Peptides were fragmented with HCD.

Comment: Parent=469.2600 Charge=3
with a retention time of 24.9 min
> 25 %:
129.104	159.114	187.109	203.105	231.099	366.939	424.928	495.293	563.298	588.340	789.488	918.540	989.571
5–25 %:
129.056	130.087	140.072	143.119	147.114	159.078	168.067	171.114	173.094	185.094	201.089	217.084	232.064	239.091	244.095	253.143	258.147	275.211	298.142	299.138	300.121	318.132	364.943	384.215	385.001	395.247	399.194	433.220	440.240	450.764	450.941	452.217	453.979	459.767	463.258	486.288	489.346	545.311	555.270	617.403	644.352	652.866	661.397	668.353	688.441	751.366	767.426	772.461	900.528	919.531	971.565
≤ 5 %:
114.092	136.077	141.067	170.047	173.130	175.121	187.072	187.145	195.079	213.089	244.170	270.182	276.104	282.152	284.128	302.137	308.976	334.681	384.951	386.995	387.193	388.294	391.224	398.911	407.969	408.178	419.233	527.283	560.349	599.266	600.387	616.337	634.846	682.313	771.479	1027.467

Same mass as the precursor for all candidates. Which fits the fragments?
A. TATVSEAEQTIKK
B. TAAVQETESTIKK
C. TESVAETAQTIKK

(C)
Matched b and y fragment ions: 7 for A, 6 for B and 16 for C.

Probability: 99%
Fragment annotation:
129.10  y1-H2O
130.09  y1-NH3
143.12  internal-VA-CO
147.11  y1
159.11  internal-SV-CO
171.11  internal-VA
173.09  internal-TA
187.11  internal-SV
201.09  internal-AE
203.11  a2
213.09  b2-H2O
217.08  internal-ES
231.10  b2
258.15  internal-SVA
275.21  y2
284.13  internal-AET-H2O
300.12  b3-H2O
302.14  internal-AET
318.13  b3
387.19  internal-ESVA
388.29  y3
395.25  y7++
399.19  b4-H2O
450.76  y8-H2O++
459.77  y8++
463.26  precursor-H2O+++
486.29  y9-H2O++
489.35  y4
495.29  y9++
588.34  y11++
599.27  b6-H2O
617.40  y5
644.35  y12-NH3++
652.87  y12++
688.44  y6
771.48  y7-H2O
772.46  y7-NH3
789.49  y7
900.53  y8-H2O
918.54  y8
971.57  y9-H2O
989.57  y9